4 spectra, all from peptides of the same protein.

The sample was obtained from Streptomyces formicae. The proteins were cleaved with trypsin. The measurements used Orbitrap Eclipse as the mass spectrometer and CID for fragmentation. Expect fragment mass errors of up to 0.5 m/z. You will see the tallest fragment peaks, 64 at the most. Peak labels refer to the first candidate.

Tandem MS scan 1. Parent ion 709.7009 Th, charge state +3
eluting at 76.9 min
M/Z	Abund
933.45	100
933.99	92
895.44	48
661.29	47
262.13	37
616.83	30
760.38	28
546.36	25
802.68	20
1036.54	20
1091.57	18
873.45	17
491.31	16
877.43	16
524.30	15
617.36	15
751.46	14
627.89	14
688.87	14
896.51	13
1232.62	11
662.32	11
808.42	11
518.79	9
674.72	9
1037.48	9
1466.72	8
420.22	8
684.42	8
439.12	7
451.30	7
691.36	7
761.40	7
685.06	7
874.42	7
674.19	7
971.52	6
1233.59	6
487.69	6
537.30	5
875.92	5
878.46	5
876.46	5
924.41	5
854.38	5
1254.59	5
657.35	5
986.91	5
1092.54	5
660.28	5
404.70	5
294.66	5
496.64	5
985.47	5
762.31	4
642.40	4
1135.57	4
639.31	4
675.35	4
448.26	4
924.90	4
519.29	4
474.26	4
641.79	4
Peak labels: 262.13 (y2); 524.30 (y4); 661.29 (y5); 760.38 (y6); 873.45 (y7); 1036.54 (y8); 518.79 (y8 2+); 1135.57 (y9); 1232.62 (y10); 616.83 (y10 2+); 660.28 (y11 2+); 688.87 (y12 2+); 854.38 (y15 2+); 420.22 (b1); 491.31 (b2); 751.46 (b4); 808.42 (b5); 895.44 (b6); 1091.57 (b8); 1254.59 (b9); 627.89 (b9 2+); 684.42 (b10 2+); 1466.72 (b11); 802.68 (b12 2+); 875.92 (b13 2+); 933.45 (b14 2+); 877.43 (b6-H2O); 537.30 (b8-H2O 2+); 546.36 (b8 2+ or y14 3+); 662.32 (y5 M+1); 874.42 (y7 M+1); 878.46 (b6-H2O M+1); 896.51 (b6 M+1); 1037.48 (y8 M+1); 1092.54 (b8 M+1); 1233.59 (y10 M+1)
Proposed sequence: (tmtpro)-DAPYGSPVYLVHFDSR
Conf.: 99%
Alternatives: none

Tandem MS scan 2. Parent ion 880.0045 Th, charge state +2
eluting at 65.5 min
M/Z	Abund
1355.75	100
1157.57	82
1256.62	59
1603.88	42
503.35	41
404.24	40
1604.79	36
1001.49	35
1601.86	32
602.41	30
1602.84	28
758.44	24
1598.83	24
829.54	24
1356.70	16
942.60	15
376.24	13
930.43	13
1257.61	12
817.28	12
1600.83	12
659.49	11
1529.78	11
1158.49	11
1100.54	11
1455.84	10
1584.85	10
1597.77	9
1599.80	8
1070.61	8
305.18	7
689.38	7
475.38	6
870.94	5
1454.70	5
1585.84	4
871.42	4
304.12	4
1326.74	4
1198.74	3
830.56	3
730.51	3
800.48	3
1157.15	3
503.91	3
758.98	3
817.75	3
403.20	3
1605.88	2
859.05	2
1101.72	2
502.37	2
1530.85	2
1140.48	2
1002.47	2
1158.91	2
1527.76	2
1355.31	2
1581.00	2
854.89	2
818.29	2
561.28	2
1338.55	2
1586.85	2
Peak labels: 304.12 (y2); 561.28 (y4); 689.38 (y5); 817.28 (y6); 930.43 (y7); 1001.49 (y8); 1100.54 (y9); 1157.57 (y10); 1256.62 (y11); 1355.75 (y12); 404.24 (b1); 503.35 (b2); 602.41 (b3); 659.49 (b4); 758.44 (b5); 829.54 (b6); 942.60 (b7); 1070.61 (b8); 1198.74 (b9); 1326.74 (b10); 1455.84 (b11); 1584.85 (b12); 1140.48 (y10-NH3); 376.24 (a1); 475.38 (a2); 730.51 (a5); 870.94 (precursor-H2O 2+); 830.56 (b6 M+1); 1002.47 (y8 M+1); 1101.72 (y9 M+1); 1158.49 (y10 M+1); 1257.61 (y11 M+1); 1356.70 (y12 M+1); 1585.84 (b12 M+1)
Proposed sequence: (tmtpro)-VVVGVAIQQQEER
Conf.: 99%
Alternatives: none

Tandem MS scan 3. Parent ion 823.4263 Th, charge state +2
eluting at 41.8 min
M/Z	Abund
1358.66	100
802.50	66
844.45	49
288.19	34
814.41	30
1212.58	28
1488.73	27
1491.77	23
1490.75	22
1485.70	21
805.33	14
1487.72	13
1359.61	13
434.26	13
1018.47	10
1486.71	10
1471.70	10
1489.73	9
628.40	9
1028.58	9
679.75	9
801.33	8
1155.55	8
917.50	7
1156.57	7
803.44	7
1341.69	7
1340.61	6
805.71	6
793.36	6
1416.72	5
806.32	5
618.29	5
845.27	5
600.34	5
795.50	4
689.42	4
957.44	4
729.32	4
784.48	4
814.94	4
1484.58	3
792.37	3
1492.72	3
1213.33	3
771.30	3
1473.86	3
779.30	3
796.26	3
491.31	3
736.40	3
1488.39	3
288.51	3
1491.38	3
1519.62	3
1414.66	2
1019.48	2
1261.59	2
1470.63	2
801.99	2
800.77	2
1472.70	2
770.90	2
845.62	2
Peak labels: 288.19 (y2); 618.29 (y5); 689.42 (y6); 802.50 (y7); 917.50 (y8); 1018.47 (y9); 1155.55 (y10); 1212.58 (y11); 434.26 (b1); 491.31 (b2); 628.40 (b3); 729.32 (b4); 844.45 (b5); 957.44 (b6); 1028.58 (b7); 1156.57 (b8); 1358.66 (b10); 679.75 (b10 2+); 1471.70 (b11); 784.48 (y7-H2O); 1340.61 (b10-H2O); 1341.69 (b10-NH3); 814.41 (precursor-H2O 2+); 803.44 (y7 M+1); 845.27 (b5 M+1); 1019.48 (y9 M+1); 1359.61 (b10 M+1); 1472.70 (b11 M+1)
Proposed sequence: (tmtpro)-EGHTDLAQSDLR
Conf.: 99%
Alternatives: none

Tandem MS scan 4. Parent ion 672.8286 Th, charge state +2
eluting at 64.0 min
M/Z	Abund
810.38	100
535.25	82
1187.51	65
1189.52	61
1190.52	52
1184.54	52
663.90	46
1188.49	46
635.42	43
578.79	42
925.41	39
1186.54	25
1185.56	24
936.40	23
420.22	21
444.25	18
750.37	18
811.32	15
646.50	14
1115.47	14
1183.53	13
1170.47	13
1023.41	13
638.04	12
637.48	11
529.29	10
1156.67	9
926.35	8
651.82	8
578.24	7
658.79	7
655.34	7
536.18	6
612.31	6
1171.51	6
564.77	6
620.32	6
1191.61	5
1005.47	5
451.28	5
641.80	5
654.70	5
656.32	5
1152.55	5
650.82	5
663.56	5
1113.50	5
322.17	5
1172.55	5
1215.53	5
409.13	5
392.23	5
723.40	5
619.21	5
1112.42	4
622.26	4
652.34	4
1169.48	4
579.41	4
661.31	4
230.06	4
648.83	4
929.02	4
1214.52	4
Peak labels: 322.17 (y2); 409.13 (y3); 723.40 (y6); 810.38 (y7); 925.41 (y8); 420.22 (b1); 535.25 (b2); 622.26 (b3); 750.37 (b5); 936.40 (b6); 1023.41 (b7); 1170.47 (b8); 578.24 (y4-NH3); 661.31 (b4-H2O); 1005.47 (b7-H2O); 1152.55 (b8-H2O); 663.90 (precursor-H2O 2+); 536.18 (b2 M+1); 811.32 (y7 M+1); 926.35 (y8 M+1); 1171.51 (b8 M+1)
Proposed sequence: (tmtpro)-DDSGAWSFR
Conf.: 99%
Alternatives: none

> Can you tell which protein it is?
TerD domain-containing protein (KY5_5934c, A0A291QH69).

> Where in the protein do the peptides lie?
DAPYGSPVYLVHFDSR (39-54), VVVGVAIQQQEER (92-104), EGHTDLAQSDLR (119-130), DDSGAWSFR (146-154).

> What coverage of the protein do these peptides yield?
Residue count: 50 covered of 175 total (29%).